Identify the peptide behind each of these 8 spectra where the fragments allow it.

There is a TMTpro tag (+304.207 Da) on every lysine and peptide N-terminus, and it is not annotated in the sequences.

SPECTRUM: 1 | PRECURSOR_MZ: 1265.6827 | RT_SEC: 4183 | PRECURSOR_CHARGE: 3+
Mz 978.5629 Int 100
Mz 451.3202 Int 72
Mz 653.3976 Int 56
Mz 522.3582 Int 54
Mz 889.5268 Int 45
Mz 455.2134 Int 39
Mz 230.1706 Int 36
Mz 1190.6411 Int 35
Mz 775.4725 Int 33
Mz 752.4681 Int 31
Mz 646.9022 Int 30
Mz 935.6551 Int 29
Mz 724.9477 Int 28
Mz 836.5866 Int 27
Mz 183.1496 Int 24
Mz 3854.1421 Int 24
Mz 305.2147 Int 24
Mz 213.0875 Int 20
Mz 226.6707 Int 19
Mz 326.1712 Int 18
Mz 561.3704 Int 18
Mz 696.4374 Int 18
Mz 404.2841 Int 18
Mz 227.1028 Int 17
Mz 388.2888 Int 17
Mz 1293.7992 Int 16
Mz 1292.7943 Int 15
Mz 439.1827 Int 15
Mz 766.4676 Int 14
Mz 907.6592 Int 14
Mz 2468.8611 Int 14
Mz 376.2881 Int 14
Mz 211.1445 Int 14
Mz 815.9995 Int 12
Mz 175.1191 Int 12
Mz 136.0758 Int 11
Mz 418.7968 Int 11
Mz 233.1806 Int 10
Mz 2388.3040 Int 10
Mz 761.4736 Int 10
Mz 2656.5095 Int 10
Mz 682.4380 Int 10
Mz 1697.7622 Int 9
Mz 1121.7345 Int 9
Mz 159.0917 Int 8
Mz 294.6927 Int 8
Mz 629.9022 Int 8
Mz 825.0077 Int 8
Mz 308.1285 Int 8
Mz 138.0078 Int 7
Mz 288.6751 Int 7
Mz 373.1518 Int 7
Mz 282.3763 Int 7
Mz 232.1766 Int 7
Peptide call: VKVWGNVGTVEWADPIEDPDPEVMAK at M+1 99%
Taxon: Homo sapiens
Observed mass: 3794.026 Da (M+1 peak)
Residues the ladder does not order: G5-N6, W12-D18, P19-D20, P21-E22
Assignments: 159.0917: W immonium | 183.1496: int PI-CO | 211.1445: int PI | 213.0875: int DP | 227.1028: int PE | 305.2147: cleaved tag | 326.1712: int DPI | 373.1518: int WAD | 376.2881: a1 | 404.2841: b1 | 418.7968: b2++ | 439.1827: int PDPE | 451.3202: y1 | 455.2134: int DPIE | 522.3582: y2 | 561.3704: b4++ | 646.9022: b6++ | 653.3976: y3 | 696.4374: b7++ | 724.9477: b8++ | 752.4681: y4 | 766.4676: b9-H2O++ | 775.4725: b9++ | 815.9995: b10-H2O++ | 825.0077: b10++ | 836.5866: b2 | 889.5268: b11++ | 907.6592: a3 | 935.6551: b3 | 978.5629: y6 | 1121.7345: b4 | 1190.6411: y8 | 1292.7943: b6 | 1293.7992: b6 isotope

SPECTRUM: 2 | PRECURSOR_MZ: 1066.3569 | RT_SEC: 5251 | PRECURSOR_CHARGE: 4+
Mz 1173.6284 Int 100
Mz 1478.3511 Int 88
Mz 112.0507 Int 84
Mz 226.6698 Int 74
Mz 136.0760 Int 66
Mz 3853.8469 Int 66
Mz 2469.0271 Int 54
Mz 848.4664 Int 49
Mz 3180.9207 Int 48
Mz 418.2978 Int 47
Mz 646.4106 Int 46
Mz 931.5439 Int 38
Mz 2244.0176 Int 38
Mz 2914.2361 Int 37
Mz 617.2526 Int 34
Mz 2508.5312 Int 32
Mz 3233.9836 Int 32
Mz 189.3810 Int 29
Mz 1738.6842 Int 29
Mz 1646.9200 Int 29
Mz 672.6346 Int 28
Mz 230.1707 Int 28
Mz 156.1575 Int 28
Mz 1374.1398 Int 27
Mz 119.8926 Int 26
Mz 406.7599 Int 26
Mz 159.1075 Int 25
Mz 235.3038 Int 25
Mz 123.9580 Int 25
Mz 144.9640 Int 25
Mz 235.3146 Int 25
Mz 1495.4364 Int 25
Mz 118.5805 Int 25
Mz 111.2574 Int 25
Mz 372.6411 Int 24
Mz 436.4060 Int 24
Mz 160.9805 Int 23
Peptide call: LLDAVDTYIPVPARDLEKPFLLPVEAVYSVPGR at M+1 60%
Observed mass: 4261.398 Da (M+1 peak)
Assignments: 136.0760: Y immonium | 418.2978: b1 | 646.4106: b3 | 848.4664: y8 | 931.5439: b6 | 1173.6284: y11

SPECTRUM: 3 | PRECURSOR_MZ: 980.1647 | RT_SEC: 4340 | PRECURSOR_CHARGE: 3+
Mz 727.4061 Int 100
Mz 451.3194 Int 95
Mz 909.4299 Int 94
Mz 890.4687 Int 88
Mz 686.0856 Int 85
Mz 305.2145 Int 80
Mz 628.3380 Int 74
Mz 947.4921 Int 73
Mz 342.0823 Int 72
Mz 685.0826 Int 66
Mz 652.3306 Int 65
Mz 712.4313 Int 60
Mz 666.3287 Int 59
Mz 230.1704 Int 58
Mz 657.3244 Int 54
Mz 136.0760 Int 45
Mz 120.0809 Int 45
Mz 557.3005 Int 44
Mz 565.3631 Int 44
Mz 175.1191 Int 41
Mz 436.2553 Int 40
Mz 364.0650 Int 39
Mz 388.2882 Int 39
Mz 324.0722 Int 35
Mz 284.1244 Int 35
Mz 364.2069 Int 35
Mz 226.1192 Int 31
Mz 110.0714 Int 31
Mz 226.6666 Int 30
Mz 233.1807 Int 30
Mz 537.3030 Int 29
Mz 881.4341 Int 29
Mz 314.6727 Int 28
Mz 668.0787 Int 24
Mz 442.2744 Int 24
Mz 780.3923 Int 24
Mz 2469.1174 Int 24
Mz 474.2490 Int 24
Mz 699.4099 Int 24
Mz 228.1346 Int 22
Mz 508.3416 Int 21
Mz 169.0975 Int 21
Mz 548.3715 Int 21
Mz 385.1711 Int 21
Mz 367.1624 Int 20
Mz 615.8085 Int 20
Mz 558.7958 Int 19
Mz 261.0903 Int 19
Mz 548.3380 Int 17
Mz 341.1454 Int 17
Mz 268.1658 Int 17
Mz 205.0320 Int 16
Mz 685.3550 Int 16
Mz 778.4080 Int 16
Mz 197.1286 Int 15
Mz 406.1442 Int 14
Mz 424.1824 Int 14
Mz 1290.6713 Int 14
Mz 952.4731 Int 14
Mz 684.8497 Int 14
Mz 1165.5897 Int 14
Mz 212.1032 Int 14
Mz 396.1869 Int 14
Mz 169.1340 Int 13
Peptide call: HDAVYGPADTMVQYMELFNK at M+1 98%
Taxon: Homo sapiens
Observed mass: 2937.472 Da (M+1 peak)
Residues the ladder does not order: P7-D9, M11-L17
Assignments: 110.0714: H immonium | 120.0809: F immonium | 136.0760: Y immonium | 169.0975: int PA | 226.1192: int GPA | 228.1346: int VQ | 261.0903: int ME | 284.1244: int PAD | 305.2145: cleaved tag | 314.6727: b3++ | 341.1454: int GPAD | 364.2069: b4++ | 385.1711: int PADT | 442.2744: b1 | 451.3194: y1 | 474.2490: b6++ | 548.3380: y2-NH3 | 557.3005: b2 | 565.3631: y2 | 615.8085: b9++ | 628.3380: b3 | 657.3244: b10-H2O++ | 666.3287: b10++ | 699.4099: a4 | 712.4313: y3 | 727.4061: b4 | 890.4687: b5 | 947.4921: b6

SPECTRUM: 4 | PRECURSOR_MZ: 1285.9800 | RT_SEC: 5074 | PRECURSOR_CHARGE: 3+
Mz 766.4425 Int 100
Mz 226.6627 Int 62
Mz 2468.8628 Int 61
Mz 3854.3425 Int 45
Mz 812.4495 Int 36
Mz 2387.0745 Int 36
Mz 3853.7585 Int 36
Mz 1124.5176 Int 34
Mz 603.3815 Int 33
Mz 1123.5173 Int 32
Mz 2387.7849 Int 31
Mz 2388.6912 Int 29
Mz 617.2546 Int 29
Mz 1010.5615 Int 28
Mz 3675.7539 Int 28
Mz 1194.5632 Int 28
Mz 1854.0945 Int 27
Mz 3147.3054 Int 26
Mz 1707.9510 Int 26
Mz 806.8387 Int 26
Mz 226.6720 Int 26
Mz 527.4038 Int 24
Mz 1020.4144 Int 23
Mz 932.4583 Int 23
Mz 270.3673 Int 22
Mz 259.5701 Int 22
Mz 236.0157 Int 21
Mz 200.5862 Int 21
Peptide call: GQLYPFSLSSDVQVATFTLTNSAPMTQSFQER at M+1 55%
Observed mass: 3854.918 Da (M+1 peak)
Assignments: 603.3815: b3 | 766.4425: b4 | 1010.5615: b6 | 1123.5173: y9 | 1124.5176: y9 isotope | 1194.5632: y10

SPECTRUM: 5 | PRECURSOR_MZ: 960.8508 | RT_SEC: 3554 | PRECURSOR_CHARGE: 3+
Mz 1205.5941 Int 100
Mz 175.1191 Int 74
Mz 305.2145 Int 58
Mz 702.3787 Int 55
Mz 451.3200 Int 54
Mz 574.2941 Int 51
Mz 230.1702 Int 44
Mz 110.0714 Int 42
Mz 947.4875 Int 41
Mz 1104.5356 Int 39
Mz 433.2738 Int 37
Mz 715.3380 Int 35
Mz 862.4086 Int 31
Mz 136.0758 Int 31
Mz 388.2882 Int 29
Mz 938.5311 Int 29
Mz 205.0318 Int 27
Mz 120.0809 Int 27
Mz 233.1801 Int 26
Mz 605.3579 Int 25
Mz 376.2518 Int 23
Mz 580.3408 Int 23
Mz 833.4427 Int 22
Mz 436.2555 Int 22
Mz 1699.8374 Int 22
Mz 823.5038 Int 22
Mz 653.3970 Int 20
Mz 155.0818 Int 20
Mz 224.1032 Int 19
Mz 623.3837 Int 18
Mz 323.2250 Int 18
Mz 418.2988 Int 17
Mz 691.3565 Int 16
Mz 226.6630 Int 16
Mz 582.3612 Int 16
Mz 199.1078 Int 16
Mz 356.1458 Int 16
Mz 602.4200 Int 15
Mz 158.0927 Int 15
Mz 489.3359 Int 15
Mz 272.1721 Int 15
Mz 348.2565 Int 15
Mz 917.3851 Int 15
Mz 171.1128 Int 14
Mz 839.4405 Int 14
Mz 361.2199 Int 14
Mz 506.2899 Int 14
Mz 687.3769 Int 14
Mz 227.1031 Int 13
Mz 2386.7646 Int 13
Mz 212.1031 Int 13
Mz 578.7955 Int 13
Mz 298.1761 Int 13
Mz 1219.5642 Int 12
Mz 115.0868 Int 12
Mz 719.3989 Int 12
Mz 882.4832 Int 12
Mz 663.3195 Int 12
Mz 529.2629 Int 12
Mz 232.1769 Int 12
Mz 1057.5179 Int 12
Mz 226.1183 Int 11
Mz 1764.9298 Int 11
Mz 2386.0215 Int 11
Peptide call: SNVNNNPGSITPTVELN[+0.9840]GLAMK at M+1 90%
Taxon: Homo sapiens
Observed mass: 2879.531 Da (M+1 peak)
Residues the ladder does not order: S1-N2, P7-L16, G18-L19
Assignments: 298.1761: int PTV | 305.2145: cleaved tag | 451.3200: y1 | 506.2899: b2 | 582.3612: y2 | 605.3579: b3 | 653.3970: y3 | 702.3787: b4-NH3 | 719.3989: b4 | 823.5038: y5 | 833.4427: b5 | 938.5311: y6 | 947.4875: b6

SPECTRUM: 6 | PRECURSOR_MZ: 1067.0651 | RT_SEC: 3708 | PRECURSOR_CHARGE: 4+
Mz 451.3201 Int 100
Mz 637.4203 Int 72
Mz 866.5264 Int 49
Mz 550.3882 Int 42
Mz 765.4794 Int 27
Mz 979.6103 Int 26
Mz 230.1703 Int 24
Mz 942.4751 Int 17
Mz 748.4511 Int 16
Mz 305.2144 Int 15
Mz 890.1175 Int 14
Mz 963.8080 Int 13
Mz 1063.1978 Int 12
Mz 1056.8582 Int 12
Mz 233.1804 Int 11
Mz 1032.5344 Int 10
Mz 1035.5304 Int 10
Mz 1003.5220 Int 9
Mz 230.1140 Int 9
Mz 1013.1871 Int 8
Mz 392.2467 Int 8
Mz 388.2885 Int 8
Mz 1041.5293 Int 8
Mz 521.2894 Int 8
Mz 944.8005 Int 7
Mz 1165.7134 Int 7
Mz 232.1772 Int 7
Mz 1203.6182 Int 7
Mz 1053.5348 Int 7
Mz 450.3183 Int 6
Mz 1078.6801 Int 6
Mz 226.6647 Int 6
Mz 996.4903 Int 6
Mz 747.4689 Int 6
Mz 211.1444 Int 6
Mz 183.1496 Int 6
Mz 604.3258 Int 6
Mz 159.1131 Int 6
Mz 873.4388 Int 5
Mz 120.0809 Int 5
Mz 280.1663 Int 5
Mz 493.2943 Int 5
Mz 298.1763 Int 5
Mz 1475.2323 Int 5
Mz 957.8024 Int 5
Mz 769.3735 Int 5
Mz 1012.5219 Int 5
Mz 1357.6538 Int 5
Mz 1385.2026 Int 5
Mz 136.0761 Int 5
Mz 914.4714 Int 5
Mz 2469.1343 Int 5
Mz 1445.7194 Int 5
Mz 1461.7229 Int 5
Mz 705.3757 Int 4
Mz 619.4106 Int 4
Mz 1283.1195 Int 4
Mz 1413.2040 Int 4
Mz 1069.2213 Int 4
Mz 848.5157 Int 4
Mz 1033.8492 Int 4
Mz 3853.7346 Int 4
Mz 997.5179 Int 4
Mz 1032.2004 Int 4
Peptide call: SEM[+15.9949]TPEELQKREEEEFNTGPLSVLTQSVK at M+1 50%; or SEM[+15.9949]TPEELQKREEEEFN[+0.9840]TGPLSVLTQSVK 30%; or SEM[+15.9949]TPEELQ[+0.9840]KREEEEFNTGPLSVLTQSVK 10%
Taxon: Homo sapiens
Observed mass: 4264.231 Da (M+1 peak)
Assignments for the first candidate: 120.0809: F immonium | 183.1496: int PL-CO | 211.1444: int PL | 230.1140: int TQ | 280.1663: int PLS-H2O | 298.1763: int PLS | 305.2144: cleaved tag | 392.2467: b1 | 451.3201: y1 | 493.2943: a2 | 521.2894: b2 | 550.3882: y2 | 604.3258: b3-CH4SO | 619.4106: y3-H2O | 637.4203: y3 | 705.3757: b4-CH4SO | 747.4689: y4-H2O | 748.4511: y4-NH3 | 765.4794: y4 | 769.3735: b4 | 848.5157: y5-H2O | 866.5264: y5 | 944.8005: b18+++ | 963.8080: b19+++ | 979.6103: y6 | 1033.8492: b21+++ | 1078.6801: y7 | 1165.7134: y8 | 1357.6538: b17-NH3++

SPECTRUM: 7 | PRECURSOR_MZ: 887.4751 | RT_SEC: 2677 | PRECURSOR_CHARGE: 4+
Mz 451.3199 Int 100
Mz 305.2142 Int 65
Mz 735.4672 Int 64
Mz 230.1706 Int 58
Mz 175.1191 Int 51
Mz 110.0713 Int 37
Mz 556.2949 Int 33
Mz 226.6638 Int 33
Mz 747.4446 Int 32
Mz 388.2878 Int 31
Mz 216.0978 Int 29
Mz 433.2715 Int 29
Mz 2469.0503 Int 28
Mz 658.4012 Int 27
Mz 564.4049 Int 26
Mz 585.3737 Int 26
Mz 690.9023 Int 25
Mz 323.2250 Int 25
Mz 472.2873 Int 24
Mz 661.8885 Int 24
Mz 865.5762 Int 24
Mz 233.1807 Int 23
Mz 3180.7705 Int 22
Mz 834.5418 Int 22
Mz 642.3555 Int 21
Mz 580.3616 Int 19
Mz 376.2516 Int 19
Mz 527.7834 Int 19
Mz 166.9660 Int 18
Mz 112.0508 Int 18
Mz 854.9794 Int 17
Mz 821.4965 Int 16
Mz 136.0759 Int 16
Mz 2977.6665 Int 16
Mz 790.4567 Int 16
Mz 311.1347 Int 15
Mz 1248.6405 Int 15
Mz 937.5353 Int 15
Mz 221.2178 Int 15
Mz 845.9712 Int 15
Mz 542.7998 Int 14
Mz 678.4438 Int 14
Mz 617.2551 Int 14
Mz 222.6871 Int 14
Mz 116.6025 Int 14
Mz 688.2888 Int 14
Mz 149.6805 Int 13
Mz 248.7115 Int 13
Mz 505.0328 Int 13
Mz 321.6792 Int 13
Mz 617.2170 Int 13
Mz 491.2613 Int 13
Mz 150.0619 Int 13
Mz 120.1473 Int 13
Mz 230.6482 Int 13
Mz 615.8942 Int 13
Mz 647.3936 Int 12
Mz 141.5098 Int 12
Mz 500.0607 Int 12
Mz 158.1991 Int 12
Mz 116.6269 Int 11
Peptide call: QKPM[+15.9949]NVGLSETQN[+0.9840]GGMSQEAVGNIK 45%; or QKPM[+15.9949]NVGLSETQNGGMSQEAVGNIK at M+1 40%
Taxon: Homo sapiens
Observed mass: 3545.871 Da
Assignments for the first candidate: 305.2142: cleaved tag | 433.2715: b1 | 451.3199: y1 | 564.4049: y2 | 661.8885: b6++ | 678.4438: y3 | 735.4672: y4 | 790.4567: b9++ | 834.5418: y5 | 845.9712: b10-H2O++ | 854.9794: b10++ | 865.5762: b2

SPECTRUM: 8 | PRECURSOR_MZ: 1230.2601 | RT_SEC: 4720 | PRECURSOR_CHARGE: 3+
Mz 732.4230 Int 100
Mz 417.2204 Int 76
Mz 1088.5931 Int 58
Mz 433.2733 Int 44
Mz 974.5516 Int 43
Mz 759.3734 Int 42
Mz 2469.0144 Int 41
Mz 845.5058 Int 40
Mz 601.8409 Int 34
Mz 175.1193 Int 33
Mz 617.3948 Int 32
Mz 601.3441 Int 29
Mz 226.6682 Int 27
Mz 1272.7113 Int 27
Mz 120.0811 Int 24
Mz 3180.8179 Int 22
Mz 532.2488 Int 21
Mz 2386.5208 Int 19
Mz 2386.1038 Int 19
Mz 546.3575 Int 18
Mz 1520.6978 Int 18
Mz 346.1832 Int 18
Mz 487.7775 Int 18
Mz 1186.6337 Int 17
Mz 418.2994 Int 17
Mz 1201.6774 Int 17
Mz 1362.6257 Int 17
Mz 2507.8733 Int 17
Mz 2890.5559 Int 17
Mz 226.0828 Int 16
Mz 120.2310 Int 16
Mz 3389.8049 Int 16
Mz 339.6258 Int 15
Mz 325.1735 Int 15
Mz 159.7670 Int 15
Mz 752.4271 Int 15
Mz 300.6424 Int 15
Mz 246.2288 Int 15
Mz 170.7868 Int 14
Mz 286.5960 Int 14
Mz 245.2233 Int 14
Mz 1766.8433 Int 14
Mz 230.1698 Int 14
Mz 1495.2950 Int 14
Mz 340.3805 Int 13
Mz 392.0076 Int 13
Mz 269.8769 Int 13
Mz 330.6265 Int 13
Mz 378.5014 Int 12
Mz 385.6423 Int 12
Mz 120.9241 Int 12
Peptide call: QLADLENLAFVTDGNFDSASSLNSDNLDAGNR at M+1 90%; or QLADLENLAFVTDGN[+0.9840]FDSASSLNSDNLDAGNR 10%
Taxon: Homo sapiens
Observed mass: 3687.758 Da (M+1 peak)
Residues the ladder does not order: F10-D17, S18-A19, S20-D25, N26-L27, G30-N31
Assignments for the first candidate: 120.0811: F immonium | 175.1193: y1 | 346.1832: y3 | 417.2204: y4 | 433.2733: b1 | 532.2488: y5 | 546.3575: b2 | 617.3948: b3 | 732.4230: b4 | 759.3734: y7 | 845.5058: b5 | 974.5516: b6 | 1088.5931: b7 | 1201.6774: b8 | 1272.7113: b9 | 1362.6257: y13 | 1520.6978: y15

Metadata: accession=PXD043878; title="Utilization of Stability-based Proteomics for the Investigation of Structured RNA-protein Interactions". The sample was taken from Homo sapiens. Sample conditions: strain: LNCaP; material: nuclear lysate. Proteolysis: trypsin. MS2 spectra: HCD, acquired on Orbitrap Exploris 480.